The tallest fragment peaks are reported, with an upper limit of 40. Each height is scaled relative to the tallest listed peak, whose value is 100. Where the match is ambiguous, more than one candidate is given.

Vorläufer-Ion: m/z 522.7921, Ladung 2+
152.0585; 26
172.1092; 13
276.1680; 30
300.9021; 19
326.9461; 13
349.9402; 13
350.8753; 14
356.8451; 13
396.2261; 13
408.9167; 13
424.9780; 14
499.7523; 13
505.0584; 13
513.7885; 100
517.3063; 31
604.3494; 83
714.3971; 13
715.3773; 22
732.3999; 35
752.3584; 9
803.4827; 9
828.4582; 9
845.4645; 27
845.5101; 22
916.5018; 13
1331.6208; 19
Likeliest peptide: QALQSQLTR
Assignment confidence: 99%
Could also be: n/a
PTMs: none
Chemical formula: C43H77N15O15
Precursor mass error: -2.6 ppm
Intensity explained: 56%
Neutral mass: 1043.570 Da
Stretches of unproven order: Q1-L3, Q6-L7, T8-R9
Peaks accounted for:
276.1680: y2
517.3063: y4
604.3494: y5
732.3999: y6
714.3971: y6-H2O
715.3773: y6-NH3
828.4582: y7-NH3
172.1092: a2
513.7885: parent-H2O++

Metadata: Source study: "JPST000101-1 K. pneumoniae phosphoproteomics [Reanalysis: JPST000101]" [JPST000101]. The sample comes from Klebsiella pneumoniae. The sample: extract: phosphopeptide enrichment. Digestion protease: trypsin. Source instrument: TripleTOF 5600.